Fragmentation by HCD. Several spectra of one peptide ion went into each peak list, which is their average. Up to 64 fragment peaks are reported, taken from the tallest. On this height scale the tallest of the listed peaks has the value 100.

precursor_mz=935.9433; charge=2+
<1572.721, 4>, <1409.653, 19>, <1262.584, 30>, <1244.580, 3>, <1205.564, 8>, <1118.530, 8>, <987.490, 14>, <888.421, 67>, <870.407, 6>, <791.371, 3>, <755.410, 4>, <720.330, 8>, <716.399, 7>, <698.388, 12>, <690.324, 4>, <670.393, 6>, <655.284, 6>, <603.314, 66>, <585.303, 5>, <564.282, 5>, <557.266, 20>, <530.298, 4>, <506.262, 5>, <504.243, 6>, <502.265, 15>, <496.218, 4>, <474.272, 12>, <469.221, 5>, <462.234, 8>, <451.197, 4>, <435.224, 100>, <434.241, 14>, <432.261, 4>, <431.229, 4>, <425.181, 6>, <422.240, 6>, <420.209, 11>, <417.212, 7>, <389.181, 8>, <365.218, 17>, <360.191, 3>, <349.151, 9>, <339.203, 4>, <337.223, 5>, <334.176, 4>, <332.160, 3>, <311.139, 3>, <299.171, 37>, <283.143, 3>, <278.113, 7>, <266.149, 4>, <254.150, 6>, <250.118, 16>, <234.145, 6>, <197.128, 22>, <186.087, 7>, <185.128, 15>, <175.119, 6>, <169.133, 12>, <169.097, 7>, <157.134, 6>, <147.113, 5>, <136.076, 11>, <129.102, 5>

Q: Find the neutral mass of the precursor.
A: Computed: 1869.872 Da. Method: (m/z − 1.00728) × 2.

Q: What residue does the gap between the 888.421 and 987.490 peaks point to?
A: A gap of 99.069 fits valine (V), residue mass 99.068.

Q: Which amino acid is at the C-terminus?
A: Lysine (K).

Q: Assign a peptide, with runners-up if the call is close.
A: IANYFGSMVPAYHGESK [99%]

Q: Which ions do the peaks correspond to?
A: 147.113 = y1; 234.145 = y2; 420.209 = y4; 557.266 = y5; 720.330 = y6; 791.371 = y7; 888.421 = y8; 987.490 = y9; 1118.530 = y10; 1205.564 = y11; 1262.584 = y12; 1409.653 = y13; 1572.721 = y14; 185.128 = b2; 299.171 = b3; 462.234 = b4; 129.102 = y1-H2O; 870.407 = y8-H2O; 1244.580 = y12-H2O; 157.134 = a2; 434.241 = a4; 332.160 = internal-PAY; 349.151 = internal-ANY; 425.181 = internal-NYF; 431.229 = internal-VPAY; 469.221 = internal-PAYH; 496.218 = internal-ANYF; 655.284 = internal-PAYHGE; 136.076 = Y immonium

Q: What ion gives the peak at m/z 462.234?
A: Ion: b4. m/z: 462.234. Corresponds to the first 4 residues (IANY), charge 1+.

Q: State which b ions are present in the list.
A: b2, b3 and b4.